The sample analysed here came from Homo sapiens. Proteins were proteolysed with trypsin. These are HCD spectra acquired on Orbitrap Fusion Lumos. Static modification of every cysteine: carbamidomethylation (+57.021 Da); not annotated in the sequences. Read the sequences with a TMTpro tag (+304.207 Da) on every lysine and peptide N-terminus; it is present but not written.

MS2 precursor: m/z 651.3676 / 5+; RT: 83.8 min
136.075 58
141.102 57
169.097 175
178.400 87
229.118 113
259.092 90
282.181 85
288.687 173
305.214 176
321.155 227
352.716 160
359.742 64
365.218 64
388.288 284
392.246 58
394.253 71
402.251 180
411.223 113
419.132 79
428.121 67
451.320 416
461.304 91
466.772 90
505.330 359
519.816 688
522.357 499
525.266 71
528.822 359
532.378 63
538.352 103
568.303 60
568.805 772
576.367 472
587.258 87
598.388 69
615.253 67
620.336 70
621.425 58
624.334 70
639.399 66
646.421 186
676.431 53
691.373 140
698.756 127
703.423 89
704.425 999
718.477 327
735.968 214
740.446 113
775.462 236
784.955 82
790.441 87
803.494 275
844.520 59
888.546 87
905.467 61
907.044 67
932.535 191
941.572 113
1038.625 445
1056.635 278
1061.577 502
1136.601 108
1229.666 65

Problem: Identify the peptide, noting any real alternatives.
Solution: SLAQVEEPAIENVKPPGS(ph)PVAK
Match probability: 99%
Competing matches: nothing close

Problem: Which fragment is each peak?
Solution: 451.320 (y1), 522.357 (y2), 621.425 (y3), 718.477 (y4), 359.742 (y4++), 1136.601 (y8), 568.805 (y8++), 784.955 (y9++), 392.246 (b1), 505.330 (b2), 576.367 (b3), 704.425 (b4), 803.494 (b5), 932.535 (b6), 1061.577 (b7), 1229.666 (b9), 394.253 (y5-H3PO4++), 844.520 (y6-H3PO4), 941.572 (y7-H3PO4), 1038.625 (y8-H3PO4), 519.816 (y8-H3PO4++), 735.968 (y9-H3PO4++), 907.044 (y12-H3PO4++), 676.431 (a4), 141.102 (internal PA-CO), 169.097 (internal PA), 229.118 (internal VE), 259.092 (internal EE), 282.181 (internal PAI), 411.223 (internal EPAI), 419.132 (internal PPGS(ph)), 525.266 (internal PAIEN), 532.378 (internal VK), 615.253 (internal PPGS(ph)PV), 624.334 (internal PAIENV), 646.421 (internal NVK), 775.462 (internal ENVK), 305.214 (whole tag)

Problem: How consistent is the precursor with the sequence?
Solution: The calculated m/z equals 651.3670; accordingly, the error equals +0.9 ppm.